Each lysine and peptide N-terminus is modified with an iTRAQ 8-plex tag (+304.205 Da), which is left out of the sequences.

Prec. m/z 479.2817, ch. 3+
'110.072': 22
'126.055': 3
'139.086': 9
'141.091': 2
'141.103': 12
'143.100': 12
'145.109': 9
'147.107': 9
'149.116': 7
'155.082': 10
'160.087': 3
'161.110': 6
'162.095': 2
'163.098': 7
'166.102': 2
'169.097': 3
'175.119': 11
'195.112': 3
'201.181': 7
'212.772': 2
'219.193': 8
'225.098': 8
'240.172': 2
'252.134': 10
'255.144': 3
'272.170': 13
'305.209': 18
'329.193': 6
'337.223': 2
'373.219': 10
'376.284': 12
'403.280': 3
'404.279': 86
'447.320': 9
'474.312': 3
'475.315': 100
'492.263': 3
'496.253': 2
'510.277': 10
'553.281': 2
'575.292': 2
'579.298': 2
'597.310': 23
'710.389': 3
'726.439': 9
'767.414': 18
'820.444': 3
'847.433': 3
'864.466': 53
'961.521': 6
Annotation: y1 +R at 175.119, y2 +P at 272.170, y3 +T at 373.219, y4 +H at 510.277, y5 +S at 597.310, y6 +L at 710.389, y7 +G at 767.414, y8 +P at 864.466, y9 +P at 961.521, b1 +V at 404.279, b2 +A at 475.315, b5 +PPG at 726.439, y2-NH3 at 255.144, y4-H2O at 492.263, y5-H2O at 579.298, y8-NH3 at 847.433, a1 at 376.284, a2 at 447.320, internal-AP-CO at 141.103, internal-PG at 155.082, internal-AP at 169.097, internal-PP at 195.112, internal-SH at 225.098, internal-PPG at 252.134, immonium H at 110.072
Suggested sequence: VAPPGLSHTPR 99%
Modifications: only the fixed ones | Elemental formula: C57[13C]7H106N19[15N]O17 | Mass error: -1.2 ppm | Matched intensity: 77% | Cleavages seen: 10 of 10 | Observed mass: 1434.823 Da | Residues the ladder does not order: none

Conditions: The sample under study is from Acanthochromis polyacanthus. Protein digestion was performed with trypsin. The mass spectrometer was Q Exactive HF.